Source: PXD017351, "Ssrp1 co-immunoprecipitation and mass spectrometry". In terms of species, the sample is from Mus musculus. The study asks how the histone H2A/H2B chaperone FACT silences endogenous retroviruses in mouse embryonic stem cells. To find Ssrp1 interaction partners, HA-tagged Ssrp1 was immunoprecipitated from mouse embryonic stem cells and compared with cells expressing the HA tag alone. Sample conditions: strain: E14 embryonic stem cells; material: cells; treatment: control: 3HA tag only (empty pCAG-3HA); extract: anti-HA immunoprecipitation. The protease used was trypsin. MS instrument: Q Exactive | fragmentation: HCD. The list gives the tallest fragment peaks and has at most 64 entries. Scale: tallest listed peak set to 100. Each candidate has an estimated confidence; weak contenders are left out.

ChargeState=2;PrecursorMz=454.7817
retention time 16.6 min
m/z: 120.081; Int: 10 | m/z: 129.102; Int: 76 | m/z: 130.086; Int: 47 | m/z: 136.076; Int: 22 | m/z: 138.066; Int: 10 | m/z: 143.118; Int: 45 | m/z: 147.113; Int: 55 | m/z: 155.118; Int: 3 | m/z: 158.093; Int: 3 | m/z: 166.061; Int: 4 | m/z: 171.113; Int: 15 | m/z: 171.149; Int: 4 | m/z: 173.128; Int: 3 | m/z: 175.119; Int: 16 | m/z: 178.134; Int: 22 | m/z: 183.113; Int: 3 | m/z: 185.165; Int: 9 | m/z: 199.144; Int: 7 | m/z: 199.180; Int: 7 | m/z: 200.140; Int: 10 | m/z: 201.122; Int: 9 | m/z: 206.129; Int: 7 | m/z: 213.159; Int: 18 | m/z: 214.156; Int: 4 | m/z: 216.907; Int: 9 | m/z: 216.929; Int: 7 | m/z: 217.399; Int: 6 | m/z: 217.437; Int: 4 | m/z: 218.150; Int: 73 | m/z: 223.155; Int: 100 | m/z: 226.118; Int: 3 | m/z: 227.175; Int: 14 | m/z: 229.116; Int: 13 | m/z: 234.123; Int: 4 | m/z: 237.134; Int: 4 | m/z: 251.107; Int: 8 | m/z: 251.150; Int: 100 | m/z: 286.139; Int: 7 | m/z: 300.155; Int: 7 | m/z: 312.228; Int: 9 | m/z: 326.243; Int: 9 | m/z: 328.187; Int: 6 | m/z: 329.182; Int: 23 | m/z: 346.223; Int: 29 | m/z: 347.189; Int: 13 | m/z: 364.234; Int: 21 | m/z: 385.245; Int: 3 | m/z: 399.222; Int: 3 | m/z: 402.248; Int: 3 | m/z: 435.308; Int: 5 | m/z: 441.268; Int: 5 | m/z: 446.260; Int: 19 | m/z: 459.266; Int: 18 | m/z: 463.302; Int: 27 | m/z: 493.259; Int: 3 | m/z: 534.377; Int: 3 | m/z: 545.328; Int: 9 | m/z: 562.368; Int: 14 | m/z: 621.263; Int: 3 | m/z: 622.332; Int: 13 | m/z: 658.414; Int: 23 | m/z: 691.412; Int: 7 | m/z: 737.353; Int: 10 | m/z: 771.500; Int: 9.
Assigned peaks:
y1-H2O	129.10
y1-NH3	130.09
y1	147.11
internal-VV-CO	171.15
internal-LV-CO	185.17
internal-VV	199.14
internal-LL-CO	199.18
y2-H2O	200.14
y2-NH3	201.12
internal-LV	213.16
y2	218.15
a2	223.16
internal-LL	227.18
internal-VE	229.12
b2	251.15
internal-VEA	300.16
internal-LVV	312.23
internal-LLV	326.24
internal-VVE	328.19
y3-H2O	329.18
b3-H2O	346.22
y3	347.19
b3	364.23
internal-VVEA	399.22
a4	435.31
internal-LVVE	441.27
y4	446.26
b4	463.30
a5	534.38
y5	545.33
b5	562.37
y6	658.41
b6	691.41
y7	771.50
Interpretation: HLLVVEAK - 99%
Elemental formula: C42H73N11O11
Theoretical neutral mass: 907.5491 Da
Intensity explained: 74%
Source protein: Centrosomal protein of 120 kDa (Cep120, Q7TSG1)
Protein positions: 26-33
Organism: Mus musculus
Neutral mass: 907.549 Da